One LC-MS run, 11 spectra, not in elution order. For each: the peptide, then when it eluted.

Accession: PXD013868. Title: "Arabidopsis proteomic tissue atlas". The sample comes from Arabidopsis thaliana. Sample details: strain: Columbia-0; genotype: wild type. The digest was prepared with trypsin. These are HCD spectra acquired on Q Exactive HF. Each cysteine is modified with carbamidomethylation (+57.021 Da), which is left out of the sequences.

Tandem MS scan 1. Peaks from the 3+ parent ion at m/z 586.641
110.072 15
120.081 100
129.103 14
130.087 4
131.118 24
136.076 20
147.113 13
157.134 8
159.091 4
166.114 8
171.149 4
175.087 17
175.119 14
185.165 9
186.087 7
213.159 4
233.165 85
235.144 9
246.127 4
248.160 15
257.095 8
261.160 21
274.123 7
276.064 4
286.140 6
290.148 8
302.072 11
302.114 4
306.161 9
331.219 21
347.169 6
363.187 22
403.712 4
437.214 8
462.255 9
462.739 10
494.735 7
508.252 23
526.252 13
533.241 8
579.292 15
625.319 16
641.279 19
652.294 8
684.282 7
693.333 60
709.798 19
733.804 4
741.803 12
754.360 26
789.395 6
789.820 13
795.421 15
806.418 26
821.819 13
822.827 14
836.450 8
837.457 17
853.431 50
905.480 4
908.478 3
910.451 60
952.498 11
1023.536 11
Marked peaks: 147.113: y1, 248.160: y2, 363.187: y3, 526.252: y4, 641.279: y5, 754.360: y6, 853.431: y7, 952.498: y8, 437.214: b4, 508.252: b5, 579.292: b6, 290.148: b6++, 693.333: b7, 347.169: b7++, 806.418: b8, 403.712: b8++, 905.480: b9, 129.103: y1-H2O, 130.087: y1-NH3, 789.395: b8-NH3, 110.072: immonium H, 136.076: immonium Y
Proposed peptide: HADIAANLVVIDYDTK (near certain, 99%)
Recorded at 79.3 min

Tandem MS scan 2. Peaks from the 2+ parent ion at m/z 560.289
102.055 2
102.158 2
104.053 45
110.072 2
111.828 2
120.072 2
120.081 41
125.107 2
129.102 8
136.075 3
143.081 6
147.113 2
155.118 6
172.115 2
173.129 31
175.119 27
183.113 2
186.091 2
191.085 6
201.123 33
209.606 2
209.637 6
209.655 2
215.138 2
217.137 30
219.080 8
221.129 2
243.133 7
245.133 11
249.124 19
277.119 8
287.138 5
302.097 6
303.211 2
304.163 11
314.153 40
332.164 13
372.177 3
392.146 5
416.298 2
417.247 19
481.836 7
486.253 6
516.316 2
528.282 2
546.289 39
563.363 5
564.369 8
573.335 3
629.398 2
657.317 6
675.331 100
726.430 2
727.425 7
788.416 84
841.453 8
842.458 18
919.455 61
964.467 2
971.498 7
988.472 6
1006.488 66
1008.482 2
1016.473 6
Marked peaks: 175.119: y1, 304.163: y2, 417.247: y3, 546.289: y4, 675.331: y5, 788.416: y6, 919.455: y7, 1006.488: y8, 201.123: b2, 332.164: b3, 287.138: y2-NH3, 528.282: y4-H2O, 657.317: y5-H2O, 988.472: y8-H2O, 183.113: b2-H2O, 314.153: b3-H2O, 173.129: a2, 191.085: int SM-CO, 215.138: int LE-CO, 217.137: int ML-CO, 219.080: int SM, 243.133: int LE, 245.133: int ML, 372.177: int LEE, 102.055: immonium E, 104.053: immonium M
Proposed peptide: LSMLEEIER (near certain, 99%)
Recorded at 80.3 min

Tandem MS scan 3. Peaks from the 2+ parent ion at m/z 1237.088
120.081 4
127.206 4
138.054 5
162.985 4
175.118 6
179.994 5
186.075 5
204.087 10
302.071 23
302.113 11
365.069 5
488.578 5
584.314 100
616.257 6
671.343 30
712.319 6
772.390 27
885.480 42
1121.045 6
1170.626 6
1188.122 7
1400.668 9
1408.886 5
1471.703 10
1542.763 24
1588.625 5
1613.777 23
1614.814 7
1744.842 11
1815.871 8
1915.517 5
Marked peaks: 175.118: y1, 584.314: y6, 671.343: y7, 772.390: y8, 885.480: y9, 1170.626: y11, 1400.668: y13, 1471.703: y14, 1542.763: y15, 1613.777: y16, 1744.842: y17, 1815.871: y18, 712.319: b7-NH3, 302.113: int DW
Proposed peptide: IEENTAAMAAADDWVLTSPPAGSR (near certain, 99%)
Recorded at 90.5 min

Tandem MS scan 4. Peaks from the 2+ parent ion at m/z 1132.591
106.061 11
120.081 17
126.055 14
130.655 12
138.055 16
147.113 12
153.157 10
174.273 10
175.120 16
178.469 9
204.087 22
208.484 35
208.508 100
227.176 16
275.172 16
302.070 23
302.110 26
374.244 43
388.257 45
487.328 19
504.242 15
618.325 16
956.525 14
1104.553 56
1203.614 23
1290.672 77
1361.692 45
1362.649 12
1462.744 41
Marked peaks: 147.113: y1, 275.172: y2, 388.257: y3, 1104.553: y10, 1203.614: y11, 1361.692: y13, 1462.744: y14, 227.176: b2, 374.244: b3, 487.328: b4, 120.081: immonium F
Proposed peptide: LLFLDEATASVDSQTDAVIQK (near certain, 99%)
Recorded at 102.4 min

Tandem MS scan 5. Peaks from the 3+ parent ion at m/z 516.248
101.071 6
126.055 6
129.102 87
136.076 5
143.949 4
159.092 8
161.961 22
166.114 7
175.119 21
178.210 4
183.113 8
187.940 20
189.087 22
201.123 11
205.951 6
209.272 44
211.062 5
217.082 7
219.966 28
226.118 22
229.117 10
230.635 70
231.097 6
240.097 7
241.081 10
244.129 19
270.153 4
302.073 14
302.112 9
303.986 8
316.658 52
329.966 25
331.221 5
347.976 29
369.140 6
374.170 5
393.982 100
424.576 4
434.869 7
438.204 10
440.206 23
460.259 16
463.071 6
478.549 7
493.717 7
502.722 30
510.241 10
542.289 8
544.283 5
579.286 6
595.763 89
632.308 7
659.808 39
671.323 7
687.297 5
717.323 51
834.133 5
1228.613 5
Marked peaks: 175.119: y1, 331.221: y2, 166.114: y2++, 460.259: y3, 230.635: y3++, 632.308: y5, 316.658: y5++, 374.170: y6++, 438.204: y7++, 502.722: y8++, 595.763: y9++, 659.808: y10++, 440.206: y10+++, 717.323: y11++, 478.549: y11+++, 229.117: b2, 493.717: y8-H2O++, 201.123: a2, 510.241: precursor-H2O+++, 244.129: int DK, 101.071: immonium Q, 159.092: immonium W
Proposed peptide: LDKWEQDGDERR (near certain, 99%)
Recorded at 28.1 min

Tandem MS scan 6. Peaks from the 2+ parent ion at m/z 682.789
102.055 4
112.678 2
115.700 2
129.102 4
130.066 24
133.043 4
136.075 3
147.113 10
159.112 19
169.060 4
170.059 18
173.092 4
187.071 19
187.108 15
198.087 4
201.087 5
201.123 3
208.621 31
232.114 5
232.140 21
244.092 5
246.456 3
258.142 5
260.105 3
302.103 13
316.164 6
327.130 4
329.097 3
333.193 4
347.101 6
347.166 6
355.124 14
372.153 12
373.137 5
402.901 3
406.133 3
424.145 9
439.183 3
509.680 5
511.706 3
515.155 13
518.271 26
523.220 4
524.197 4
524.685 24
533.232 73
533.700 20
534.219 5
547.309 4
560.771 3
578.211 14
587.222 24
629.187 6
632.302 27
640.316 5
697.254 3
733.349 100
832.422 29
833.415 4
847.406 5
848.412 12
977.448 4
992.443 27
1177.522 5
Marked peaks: 232.140: y2, 347.166: y3, 533.232: y5, 632.302: y6, 733.349: y7, 832.422: y8, 992.443: y9, 187.071: b2, 244.092: b3, 373.137: b4, 169.060: b2-H2O, 355.124: b4-H2O, 515.155: b5-H2O, 102.055: a1, 201.123: int VT, 260.105: int CV, 347.101: int GEC, 133.043: immonium C(cam)
Proposed peptide: EGGECVTVGEDGR (near certain, 99%)
Recorded at 32.7 min

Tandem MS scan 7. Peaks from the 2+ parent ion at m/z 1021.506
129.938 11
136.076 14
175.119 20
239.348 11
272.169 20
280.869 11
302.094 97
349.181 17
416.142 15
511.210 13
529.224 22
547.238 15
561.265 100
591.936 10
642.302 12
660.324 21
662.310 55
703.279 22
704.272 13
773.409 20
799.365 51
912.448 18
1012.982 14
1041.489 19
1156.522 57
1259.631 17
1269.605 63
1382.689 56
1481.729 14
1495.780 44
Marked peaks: 175.119: y1, 349.181: y3, 561.265: y5, 662.310: y6, 799.365: y7, 912.448: y8, 1041.489: y9, 1156.522: y10, 1269.605: y11, 1382.689: y12, 1495.780: y13, 547.238: b6, 660.324: b7, 773.409: b8, 1481.729: b14, 416.142: b5-H2O, 529.224: b6-H2O, 642.302: b7-H2O, 1012.982: precursor-NH3++
Proposed peptide: SSDGSILLIDEIHTPDSSR (near certain, 99%)
Recorded at 83.9 min

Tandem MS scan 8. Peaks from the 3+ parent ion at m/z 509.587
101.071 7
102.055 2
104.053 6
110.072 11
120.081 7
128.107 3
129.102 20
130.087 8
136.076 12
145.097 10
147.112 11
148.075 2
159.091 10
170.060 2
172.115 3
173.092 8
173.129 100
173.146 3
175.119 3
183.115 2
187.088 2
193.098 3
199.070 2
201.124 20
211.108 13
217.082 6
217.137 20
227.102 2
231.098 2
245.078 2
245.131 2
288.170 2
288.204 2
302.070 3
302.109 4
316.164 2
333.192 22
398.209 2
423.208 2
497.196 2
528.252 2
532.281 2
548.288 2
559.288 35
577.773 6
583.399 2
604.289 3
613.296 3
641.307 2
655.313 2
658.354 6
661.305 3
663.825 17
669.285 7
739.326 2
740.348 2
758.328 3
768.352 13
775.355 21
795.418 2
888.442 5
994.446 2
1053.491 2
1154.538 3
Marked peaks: 147.112: y1, 333.192: y2, 559.288: y4, 658.354: y5, 795.418: y6, 398.209: y6++, 1053.491: y8, 1154.538: y9, 577.773: y9++, 613.296: y10++, 663.825: y11++, 201.124: b2, 129.102: y1-H2O, 130.087: y1-NH3, 316.164: y2-NH3, 604.289: y10-H2O++, 655.313: y11-NH3++, 183.115: b2-H2O, 173.129: a2, 145.097: int TA-CO, 173.092: int TA, 227.102: int PE, 231.098: int TE, 497.196: int TEEH, 102.055: immonium E, 110.072: immonium H, 159.091: immonium W
Proposed peptide: TVTATEEHVPEWK (near certain, 99%)
Recorded at 52.6 min

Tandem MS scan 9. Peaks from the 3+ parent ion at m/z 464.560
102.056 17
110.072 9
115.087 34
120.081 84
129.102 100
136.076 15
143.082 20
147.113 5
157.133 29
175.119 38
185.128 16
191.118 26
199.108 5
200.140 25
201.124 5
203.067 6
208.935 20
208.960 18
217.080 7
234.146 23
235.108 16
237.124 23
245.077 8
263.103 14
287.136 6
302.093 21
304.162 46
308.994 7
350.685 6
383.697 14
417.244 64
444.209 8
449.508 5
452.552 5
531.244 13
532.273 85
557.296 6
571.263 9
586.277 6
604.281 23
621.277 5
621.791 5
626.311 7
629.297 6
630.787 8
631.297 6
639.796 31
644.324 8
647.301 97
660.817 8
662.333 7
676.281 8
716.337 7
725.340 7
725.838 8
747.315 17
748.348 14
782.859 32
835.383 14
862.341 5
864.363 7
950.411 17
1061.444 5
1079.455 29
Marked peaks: 175.119: y1, 304.162: y2, 417.244: y3, 532.273: y4, 647.301: y5, 748.348: y6, 835.383: y7, 950.411: y8, 1079.455: y9, 604.281: y10++, 639.796: y11++, 185.128: b2, 557.296: b5, 644.324: b6, 287.136: y2-NH3, 629.297: y5-H2O, 1061.444: y9-H2O, 630.787: y11-H2O++, 626.311: b6-H2O, 157.133: a2, 200.140: int AK, 203.067: int DS, 217.080: int TD, 245.077: int ED, 444.209: int AKED, 102.056: immonium E
Proposed peptide: IAKEDSTDDIER (near certain, 99%)
Recorded at 26.6 min

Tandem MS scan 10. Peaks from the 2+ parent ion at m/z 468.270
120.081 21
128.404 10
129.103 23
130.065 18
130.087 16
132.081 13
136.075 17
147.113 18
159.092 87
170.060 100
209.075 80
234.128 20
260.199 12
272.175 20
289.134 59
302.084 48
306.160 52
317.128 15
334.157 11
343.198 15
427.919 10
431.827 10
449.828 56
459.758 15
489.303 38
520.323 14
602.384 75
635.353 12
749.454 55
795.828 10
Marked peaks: 147.113: y1, 260.199: y2, 489.303: y4, 602.384: y5, 749.454: y6, 334.157: b2, 129.103: y1-H2O, 130.087: y1-NH3, 306.160: a2, 459.758: precursor-NH3++, 343.198: int LTQ, 120.081: immonium F, 159.092: immonium W
Proposed peptide: WFLTQLK (near certain, 99%)
Recorded at 87.8 min

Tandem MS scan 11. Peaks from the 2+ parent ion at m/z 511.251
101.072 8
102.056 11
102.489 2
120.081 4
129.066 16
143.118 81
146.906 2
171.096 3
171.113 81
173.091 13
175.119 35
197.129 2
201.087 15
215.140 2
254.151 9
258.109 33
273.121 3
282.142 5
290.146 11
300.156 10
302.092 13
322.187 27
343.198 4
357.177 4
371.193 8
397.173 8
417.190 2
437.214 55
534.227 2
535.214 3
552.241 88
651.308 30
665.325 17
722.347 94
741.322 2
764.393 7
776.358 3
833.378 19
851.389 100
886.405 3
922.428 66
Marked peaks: 175.119: y1, 290.146: y2, 437.214: y3, 552.241: y4, 665.325: y5, 722.347: y6, 851.389: y7, 922.428: y8, 171.113: b2, 300.156: b3, 357.177: b4, 273.121: y2-NH3, 534.227: y4-H2O, 535.214: y4-NH3, 833.378: y7-H2O, 417.190: y7-H2O++, 282.142: b3-H2O, 143.118: a2, 173.091: int AE-CO, 201.087: int AE, 258.109: int AEG, 371.193: int AEGI, 102.056: immonium E, 120.081: immonium F
Proposed peptide: VAEGIDFDR (near certain, 99%)
Recorded at 54.3 min